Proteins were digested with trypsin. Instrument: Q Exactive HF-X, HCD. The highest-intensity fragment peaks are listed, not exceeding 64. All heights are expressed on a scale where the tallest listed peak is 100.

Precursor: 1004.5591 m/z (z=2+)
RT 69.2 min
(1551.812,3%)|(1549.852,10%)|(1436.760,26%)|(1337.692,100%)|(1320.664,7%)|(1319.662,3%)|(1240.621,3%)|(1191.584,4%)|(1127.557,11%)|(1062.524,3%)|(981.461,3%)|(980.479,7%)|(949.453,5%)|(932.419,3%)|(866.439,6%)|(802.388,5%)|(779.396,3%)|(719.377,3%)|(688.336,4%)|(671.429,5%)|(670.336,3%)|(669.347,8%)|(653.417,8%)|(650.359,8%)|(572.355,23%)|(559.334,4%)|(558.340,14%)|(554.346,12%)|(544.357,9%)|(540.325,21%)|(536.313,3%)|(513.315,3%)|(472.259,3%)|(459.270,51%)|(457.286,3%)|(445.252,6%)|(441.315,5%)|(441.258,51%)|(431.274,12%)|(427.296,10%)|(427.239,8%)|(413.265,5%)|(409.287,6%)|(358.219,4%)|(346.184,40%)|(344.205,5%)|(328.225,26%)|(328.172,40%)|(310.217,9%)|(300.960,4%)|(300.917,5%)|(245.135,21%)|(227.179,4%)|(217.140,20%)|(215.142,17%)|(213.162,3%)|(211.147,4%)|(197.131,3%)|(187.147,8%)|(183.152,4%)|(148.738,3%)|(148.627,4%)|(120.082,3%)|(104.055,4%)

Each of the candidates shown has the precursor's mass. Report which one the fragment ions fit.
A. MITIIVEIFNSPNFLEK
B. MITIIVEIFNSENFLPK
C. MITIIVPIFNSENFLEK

The answer is C. In terms of matched b and y ions, the counts are 11 for A, 9 for B and 16 for C.

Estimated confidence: 99%
Fragment matches: 104.055: imm M, 120.082: imm F, 183.152: int. PI-CO, 187.147: int. IT-CO, 197.131: int. VP, 211.147: int. PI, 213.162: int. IV, 215.142: int. IT, 217.140: a2, 227.179: int. II, 245.135: b2, 310.217: int. IVP, 328.172: b3-H2O, 328.225: int. ITI, 346.184: b3, 358.219: int. PIF, 427.296: int. TIIV, 431.274: a4, 441.258: b4-H2O, 441.315: int. ITII, 457.286: int. VPIF, 459.270: b4, 472.259: int. PIFN, 536.313: y4, 544.357: a5, 554.346: b5-H2O, 572.355: b5, 650.359: y5, 653.417: b6-H2O, 669.347: y11++, 671.429: b6, 688.336: int. PIFNSE, 779.396: y6, 866.439: y7, 980.479: y8, 1127.557: y9, 1240.621: y10, 1319.662: y11-H2O, 1320.664: y11-NH3, 1337.692: y11, 1436.760: y12, 1549.852: y13